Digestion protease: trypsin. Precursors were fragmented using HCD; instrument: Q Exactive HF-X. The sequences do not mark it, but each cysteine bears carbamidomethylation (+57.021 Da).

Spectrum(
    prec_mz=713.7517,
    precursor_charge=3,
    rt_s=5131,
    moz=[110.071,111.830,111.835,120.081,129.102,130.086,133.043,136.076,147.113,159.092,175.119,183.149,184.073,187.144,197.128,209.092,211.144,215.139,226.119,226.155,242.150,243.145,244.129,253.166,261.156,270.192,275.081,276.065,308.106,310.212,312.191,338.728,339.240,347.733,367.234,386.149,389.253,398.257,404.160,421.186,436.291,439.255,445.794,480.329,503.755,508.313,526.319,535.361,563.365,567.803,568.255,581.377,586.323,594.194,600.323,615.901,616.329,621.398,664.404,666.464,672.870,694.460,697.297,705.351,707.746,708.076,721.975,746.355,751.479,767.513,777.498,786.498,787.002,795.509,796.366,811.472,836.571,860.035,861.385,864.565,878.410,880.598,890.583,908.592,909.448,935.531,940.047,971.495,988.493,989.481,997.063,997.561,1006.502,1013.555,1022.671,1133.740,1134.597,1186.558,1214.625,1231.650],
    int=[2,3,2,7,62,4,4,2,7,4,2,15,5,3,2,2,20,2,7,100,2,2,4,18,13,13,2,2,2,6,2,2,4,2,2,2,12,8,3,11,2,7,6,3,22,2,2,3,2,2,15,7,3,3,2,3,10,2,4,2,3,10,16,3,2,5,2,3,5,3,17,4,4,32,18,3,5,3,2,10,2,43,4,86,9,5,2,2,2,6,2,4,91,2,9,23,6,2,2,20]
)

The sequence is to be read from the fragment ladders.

Neutral precursor mass: 2138.233 Da, from m/z 713.7517 at charge 3+.

Reading from the C-terminal end, the y series starts at water plus a proton (19.018):
y1 147.113: +128.095 = K
y2 261.156: +114.043 = N
y3 421.186: +160.030 = C(+57.02)
y4 568.255: +147.069 = F
y5 697.297: +129.042 = E
y6 796.366: +99.069 = V
y7 909.448: +113.082 = L/I
y8 1006.502: +97.054 = P
y9 1134.597: +128.095 = K
y10 1231.650: +97.053 = P
Mass difference, last y ion to MH+: 907.59 = a gap (residues unknown)

Stepping through the b ions from the N-terminus, beginning from a proton (1.007):
b2 270.192: +269.185 = a gap that could be L/I + R
b4 480.329: +210.137 = a gap that could be L/I + P
b5 581.377: +101.048 = T
b6 694.460: +113.083 = L/I
b7 795.509: +101.049 = T
b8 908.592: +113.083 = L/I
b10 1133.740: +225.148 = a gap that could be K + P

What the steps support is {269.185}{210.137}TLTLPKPLVEFCNK; they leave the rest open. Leu and Ile weigh the same, so both are written L.

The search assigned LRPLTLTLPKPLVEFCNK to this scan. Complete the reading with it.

Gap 269.185 -> LR (269.185)
Gap 210.137 -> PL (210.137)
Calculated mass 2138.229 Da; observed 2138.233 Da.

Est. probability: 99%
Labelled peaks:
120.08	imm F
129.10	y1-H2O
130.09	y1-NH3
133.04	imm C(cam)
147.11	y1
175.12	b3-H2O(2+)
183.15	int. PL-CO
187.14	int. LT-CO
197.13	int. LT-H2O
211.14	int. PL
215.14	int. LT
226.16	int. PK
243.15	y2-H2O
244.13	y2-NH3
253.17	b2-NH3
261.16	y2
270.19	b2
275.08	int. CN
308.11	int. FC
310.21	int. PLV
312.19	int. PLT
338.73	b6-H2O(2+)
339.24	int. LPK
347.73	b6(2+)
389.25	b7-H2O(2+)
398.26	b7(2+)
404.16	y3-NH3
421.19	y3
436.29	int. LPKP
439.26	int. PLVE
445.79	b8-H2O(2+)
480.33	b4
503.76	y8(2+)
526.32	int. PLTLT
535.36	int. PKPLV
563.37	b5-H2O
567.80	y9(2+)
568.26	y4
581.38	b5
586.32	int. PLVEF
615.90	b11(2+)
616.33	y10(2+)
664.40	int. PKPLVE
666.46	a6
672.87	y11(2+)
694.46	b6
697.30	y5
707.75	prec-H2O(3+)
708.08	prec-NH3(3+)
721.98	b13(2+)
746.36	int. PLVEFC
767.51	a7
777.50	b7-H2O
786.50	b14(2+)
787.00	b14(2+) iso1
795.51	b7
796.37	y6
860.04	b15(2+)
880.60	a8
890.58	b8-H2O
908.59	b8
909.45	y7
935.53	y16(2+)
940.05	b16(2+)
988.49	y8-H2O
989.48	y8-NH3
997.06	b17(2+)
997.56	b17(2+) iso1
1006.50	y8
1133.74	b10
1134.60	y9
1214.63	y10-NH3
1231.65	y10